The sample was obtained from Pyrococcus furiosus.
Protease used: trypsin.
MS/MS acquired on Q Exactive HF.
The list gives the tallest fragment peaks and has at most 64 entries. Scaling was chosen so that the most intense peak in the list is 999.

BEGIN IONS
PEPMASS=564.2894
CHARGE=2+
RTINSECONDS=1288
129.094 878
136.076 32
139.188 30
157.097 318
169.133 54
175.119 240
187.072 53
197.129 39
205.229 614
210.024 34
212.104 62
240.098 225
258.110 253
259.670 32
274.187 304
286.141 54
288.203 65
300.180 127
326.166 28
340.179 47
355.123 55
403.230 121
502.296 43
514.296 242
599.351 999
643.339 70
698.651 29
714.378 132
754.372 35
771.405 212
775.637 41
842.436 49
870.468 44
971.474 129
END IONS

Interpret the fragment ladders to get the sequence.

For precursor m/z 564.2894 and charge 2+: neutral mass 1126.564 Da.

y series, C-terminal end first, starting from the mass of water plus a proton (19.018):
y1 175.119: +156.101 = R
y2 274.187: +99.068 = V
y3 403.230: +129.043 = E
y4 502.296: +99.066 = V
y5 599.351: +97.055 = P
y6 714.378: +115.027 = D
y7 842.436: +128.058 = Q
y8 971.474: +129.038 = E
MH+ - last y ion: 156.10 = maybe R, or G + V; order not shown

For the b series, read from the N-terminus and start from a proton (1.007):
b? 157.097: +156.090 = maybe R, or G + V; order not shown
b? 286.141: +129.044 = E

Combined: <gap 156.090>EQDPVEVR. These steps give only the mass of each gap.

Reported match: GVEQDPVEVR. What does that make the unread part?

GV accounts for the 156.090 gap (calc. 156.090).
The whole peptide comes to 1126.562 Da, against 1126.564 measured.

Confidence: near certain, 99%
Fragment assignments:
m/z 157.097: b2
m/z 169.133: internal PV-CO
m/z 175.119: y1
m/z 197.129: internal PV
m/z 240.098: internal EQ-H2O
m/z 258.110: internal EQ
m/z 274.187: y2
m/z 286.141: b3
m/z 300.180: y5++
m/z 403.230: y3
m/z 502.296: y4
m/z 599.351: y5
m/z 714.378: y6
m/z 842.436: y7
m/z 971.474: y8